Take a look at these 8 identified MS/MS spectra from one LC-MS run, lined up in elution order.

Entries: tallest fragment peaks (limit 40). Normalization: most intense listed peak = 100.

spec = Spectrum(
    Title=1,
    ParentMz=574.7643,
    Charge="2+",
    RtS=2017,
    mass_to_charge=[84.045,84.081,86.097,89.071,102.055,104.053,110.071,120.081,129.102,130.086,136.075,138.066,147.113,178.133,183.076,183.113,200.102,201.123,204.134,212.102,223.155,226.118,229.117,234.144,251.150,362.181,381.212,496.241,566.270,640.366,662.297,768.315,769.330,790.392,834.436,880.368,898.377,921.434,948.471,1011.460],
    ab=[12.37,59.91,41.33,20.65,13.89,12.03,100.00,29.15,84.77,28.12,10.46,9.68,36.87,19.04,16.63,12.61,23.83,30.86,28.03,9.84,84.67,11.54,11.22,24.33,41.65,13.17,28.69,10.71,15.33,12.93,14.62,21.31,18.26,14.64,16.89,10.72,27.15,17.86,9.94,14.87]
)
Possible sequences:
1. HIESADDFSK	0.99
Bonds covered: 7 of 9
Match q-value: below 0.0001
Source protein: TRPA1 (MEDL_34026, A0A8S3SII9)
Precursor neutral mass: 1147.514 Da
Stretches of unproven order: S4-D6
What each peak is:
110.071,imm. H
129.102,y1-H2O
223.155,a2
84.081,imm. K-NH3
251.150,b2
86.097,imm. L/I
147.113,y1
120.081,imm. F
381.212,y3
130.086,y1-NH3
898.377,y8
234.144,y2
768.315,b7
769.330,y7
1011.460,y9
102.055,imm. E
362.181,b3-H2O
84.045,imm. E-H2O
880.368,y8-H2O
496.241,y4

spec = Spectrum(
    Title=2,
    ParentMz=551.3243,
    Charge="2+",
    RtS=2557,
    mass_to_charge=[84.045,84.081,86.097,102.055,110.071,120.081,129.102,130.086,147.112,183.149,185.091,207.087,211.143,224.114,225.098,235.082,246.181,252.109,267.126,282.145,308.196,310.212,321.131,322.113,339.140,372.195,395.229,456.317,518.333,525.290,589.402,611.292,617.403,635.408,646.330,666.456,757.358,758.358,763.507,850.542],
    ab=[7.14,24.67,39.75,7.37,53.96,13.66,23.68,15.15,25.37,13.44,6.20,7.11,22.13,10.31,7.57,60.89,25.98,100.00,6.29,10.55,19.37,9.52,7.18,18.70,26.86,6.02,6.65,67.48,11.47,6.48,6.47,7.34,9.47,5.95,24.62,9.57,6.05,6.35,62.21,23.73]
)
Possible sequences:
1. NHSPPIPLVK	0.99
Bonds covered: 8 of 9
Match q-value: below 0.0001
Source protein: Protein disulfide-isomerase (MEDL_18638, A0A8S3RB33)
Precursor neutral mass: 1100.634 Da
Stretches of unproven order: N1-H2
What each peak is:
252.109,b2
456.317,y4
763.507,y7
235.082,b2-NH3
110.071,imm. H
86.097,imm. L/I
339.140,b3
246.181,y2
147.112,y1
84.081,imm. K-NH3
646.330,b6
850.542,y8
129.102,y1-H2O
211.143,int(PI)
308.196,int(PPI)
322.113,b3-NH3
130.086,y1-NH3
183.149,int(PI-CO)
518.333,int(PPIPL)
282.145,int(SPP)
224.114,a2
666.456,y6
310.212,int(PLV)
617.403,int(PPIPLV)
225.098,int(HS)
321.131,b3-H2O
207.087,int(HS-H2O)
395.229,int(SPPI)
267.126,b5²⁺
185.091,int(SP)
372.195,b7²⁺

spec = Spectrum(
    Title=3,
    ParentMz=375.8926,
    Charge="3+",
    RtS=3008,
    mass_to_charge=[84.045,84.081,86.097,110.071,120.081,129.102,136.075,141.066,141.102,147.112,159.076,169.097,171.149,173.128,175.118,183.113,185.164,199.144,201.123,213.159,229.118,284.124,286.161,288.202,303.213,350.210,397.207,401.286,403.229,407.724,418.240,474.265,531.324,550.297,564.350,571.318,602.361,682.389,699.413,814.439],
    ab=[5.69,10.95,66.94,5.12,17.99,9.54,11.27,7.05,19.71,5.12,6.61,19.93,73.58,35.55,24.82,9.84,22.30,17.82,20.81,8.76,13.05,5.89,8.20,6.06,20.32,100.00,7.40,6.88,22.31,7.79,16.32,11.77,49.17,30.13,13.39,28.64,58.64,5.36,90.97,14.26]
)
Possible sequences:
1. VVLDPALDRK	0.99
Bonds covered: 8 of 9
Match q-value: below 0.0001
Precursor neutral mass: 1124.656 Da
Stretches of unproven order: none
What each peak is:
350.210,y6²⁺
699.413,y6
171.149,a2
86.097,imm. L/I
602.361,y5
531.324,y4
185.164,int(VL-CO)
201.123,int(LD-CO)
303.213,y2
169.097,int(PA)
141.102,int(PA-CO)
199.144,b2
418.240,y3
814.439,y7
229.118,int(LD)
84.081,imm. K-NH3
129.102,y1-H2O
213.159,int(VL)
407.724,y7²⁺
397.207,int(LDPA)
284.124,int(DPA)
682.389,y6-NH3
147.112,y1

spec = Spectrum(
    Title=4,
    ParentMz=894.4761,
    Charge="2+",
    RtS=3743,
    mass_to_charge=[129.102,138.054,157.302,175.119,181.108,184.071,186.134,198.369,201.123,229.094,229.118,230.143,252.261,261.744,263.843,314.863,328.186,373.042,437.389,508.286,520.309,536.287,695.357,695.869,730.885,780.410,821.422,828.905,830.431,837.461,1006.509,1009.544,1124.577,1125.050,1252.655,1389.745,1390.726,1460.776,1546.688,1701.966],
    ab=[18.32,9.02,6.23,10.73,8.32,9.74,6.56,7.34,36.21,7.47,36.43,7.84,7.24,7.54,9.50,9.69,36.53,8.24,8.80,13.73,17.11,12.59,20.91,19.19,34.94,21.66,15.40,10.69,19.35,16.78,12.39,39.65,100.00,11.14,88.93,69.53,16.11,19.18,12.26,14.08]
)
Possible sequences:
1. DIVAHKDDFARPLYK	0.99
Bonds covered: 8 of 14
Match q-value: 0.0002
Source protein: Major facilitator superfamily (MFS) profile domain-containing protein (MEDL_10382, A0A8S3QGH7)
Precursor neutral mass: 1786.938 Da
Stretches of unproven order: D1-I2, D8-R11, P12-Y14
What each peak is:
1124.577,y9
1252.655,y10
1389.745,y11
1009.544,y8
328.186,b3
229.118,b2
201.123,a2
730.885,y12²⁺
780.410,y13²⁺
695.357,y11²⁺
1460.776,y12
129.102,y1-H2O
520.309,y4
821.422,b14²⁺
508.286,a5
536.287,b5

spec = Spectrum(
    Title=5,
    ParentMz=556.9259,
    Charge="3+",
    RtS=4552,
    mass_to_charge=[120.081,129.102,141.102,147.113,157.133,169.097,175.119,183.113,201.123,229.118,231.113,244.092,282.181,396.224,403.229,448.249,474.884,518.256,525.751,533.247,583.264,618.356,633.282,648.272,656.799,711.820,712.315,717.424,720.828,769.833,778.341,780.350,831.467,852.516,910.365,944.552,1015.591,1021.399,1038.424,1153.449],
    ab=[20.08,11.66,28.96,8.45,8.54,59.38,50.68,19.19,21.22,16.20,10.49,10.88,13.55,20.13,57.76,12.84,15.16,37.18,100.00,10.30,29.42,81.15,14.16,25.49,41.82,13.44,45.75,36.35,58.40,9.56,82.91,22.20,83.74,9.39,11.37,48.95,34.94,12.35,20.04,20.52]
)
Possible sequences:
1. LDQFDNRFDDVER	0.99
Bonds covered: 10 of 12
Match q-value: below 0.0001
Precursor neutral mass: 1667.756 Da
Stretches of unproven order: N6-R7, V11-E12
What each peak is:
525.751,y8²⁺
778.341,y12²⁺
720.828,y11²⁺
403.229,y3
175.119,y1
712.315,y11-NH3²⁺
656.799,y10²⁺
518.256,y4
583.264,y9²⁺
780.350,y6
201.123,a2
120.081,imm. F
229.118,b2
633.282,y5
711.820,y11-H2O²⁺
244.092,int(DQ)
533.247,int(FDNR)
769.833,y12-NH3²⁺

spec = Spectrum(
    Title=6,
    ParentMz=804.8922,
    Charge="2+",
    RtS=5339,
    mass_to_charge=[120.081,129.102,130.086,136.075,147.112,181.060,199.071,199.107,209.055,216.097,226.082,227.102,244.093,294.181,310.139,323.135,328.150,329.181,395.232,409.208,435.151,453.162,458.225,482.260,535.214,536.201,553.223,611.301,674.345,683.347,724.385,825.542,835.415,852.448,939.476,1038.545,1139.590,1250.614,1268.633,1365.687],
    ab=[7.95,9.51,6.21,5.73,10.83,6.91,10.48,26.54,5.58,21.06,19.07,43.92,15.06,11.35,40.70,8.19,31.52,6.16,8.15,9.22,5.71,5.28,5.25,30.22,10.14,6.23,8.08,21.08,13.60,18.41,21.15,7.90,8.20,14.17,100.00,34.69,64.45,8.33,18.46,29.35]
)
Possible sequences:
1. ENPETVSQLESTFK	0.99
Bonds covered: 12 of 13
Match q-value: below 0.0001
Source protein: Peroxisomal membrane protein PEX16 (MEDL_2328, A0A8S3PVE6)
Precursor neutral mass: 1607.770 Da
Stretches of unproven order: E1-N2
What each peak is:
939.476,y8
1139.590,y10
227.102,int(PE)
310.139,int(PET-H2O)
1038.545,y9
328.150,int(PET)
482.260,y4
1365.687,y12
199.107,int(PE-CO)
724.385,y6
611.301,y5
216.097,a2
226.082,b2-H2O
1268.633,y11
683.347,y12²⁺
244.093,b2
852.448,y7
674.345,y12-H2O²⁺
294.181,y2
147.112,y1
129.102,y1-H2O
1250.614,y11-H2O
835.415,y7-NH3
323.135,b3-H2O
395.232,y3
553.223,b5-H2O
120.081,imm. F
130.086,y1-NH3
329.181,int(SQL)
453.162,b4-NH3
458.225,int(SQLE)

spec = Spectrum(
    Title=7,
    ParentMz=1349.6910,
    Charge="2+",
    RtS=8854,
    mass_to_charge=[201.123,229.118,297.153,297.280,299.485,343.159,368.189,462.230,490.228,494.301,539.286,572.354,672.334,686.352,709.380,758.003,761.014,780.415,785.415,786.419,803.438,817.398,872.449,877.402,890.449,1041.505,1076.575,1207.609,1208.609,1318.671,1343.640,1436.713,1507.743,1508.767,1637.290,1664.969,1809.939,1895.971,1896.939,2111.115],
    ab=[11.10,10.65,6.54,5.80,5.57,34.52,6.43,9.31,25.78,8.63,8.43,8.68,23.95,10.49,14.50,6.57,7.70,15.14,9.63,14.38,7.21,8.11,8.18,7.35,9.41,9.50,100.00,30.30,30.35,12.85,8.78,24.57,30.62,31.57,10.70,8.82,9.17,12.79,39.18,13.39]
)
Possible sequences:
1. DLNFVTISSTLATQMPQAAGSAYALK	0.90
Bonds covered: 12 of 25
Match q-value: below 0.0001
Precursor neutral mass: 2697.367 Da
Stretches of unproven order: D1-L2, V5-I7, S9-L11, T13-Q14, P16-A18, G20-A22, Y23-K26
What each peak is:
1076.575,y11
343.159,b3
1507.743,y15
1208.609,y12 isotope
1207.609,y12
490.228,b4
1436.713,y14
672.334,b6-H2O
780.415,y8
709.380,y7
786.419,b7-NH3
1318.671,y13-NH3
1895.971,y19
201.123,a2
229.118,b2
785.415,b7-H2O
890.449,b8
462.230,a4
494.301,y4
872.449,b8-H2O
803.438,b7
297.153,int(PQA)
368.189,int(PQAA)

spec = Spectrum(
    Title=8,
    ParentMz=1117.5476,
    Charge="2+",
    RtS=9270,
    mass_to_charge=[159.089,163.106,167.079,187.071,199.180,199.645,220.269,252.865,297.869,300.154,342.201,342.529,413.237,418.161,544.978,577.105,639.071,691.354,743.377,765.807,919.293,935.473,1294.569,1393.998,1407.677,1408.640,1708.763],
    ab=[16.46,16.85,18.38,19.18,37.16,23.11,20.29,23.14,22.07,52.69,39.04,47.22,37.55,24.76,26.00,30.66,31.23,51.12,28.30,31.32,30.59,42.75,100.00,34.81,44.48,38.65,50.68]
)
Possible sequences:
1. LIDALDWLDDEMLDQITSK	0.90
Bonds covered: 7 of 18
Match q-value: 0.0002
Source protein: Fatty acyl-CoA reductase (MEDL_39053, A0A8S3T3I4)
Precursor neutral mass: 2233.081 Da
Stretches of unproven order: L1-D3, D6-W7, D9-E11, M12-L13, D14-K19
What each peak is:
1294.569,y11
300.154,int(IDA)
691.354,y6
1708.763,y14
1407.677,y12
935.473,y8
342.201,b3
413.237,b4
199.180,a2
187.071,int(DA)
159.089,imm. W

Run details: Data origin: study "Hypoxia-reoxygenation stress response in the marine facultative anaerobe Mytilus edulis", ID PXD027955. In terms of species, the sample is from Mytilus edulis. Experimental condition: material: digestive gland mitochondria; extract: phosphoprotein enrichment; treatment: hypoxia-reoxygenation (10 min anoxia, 15 min reoxygenation). The enzyme used for digestion was trypsin. Measured on Q Exactive.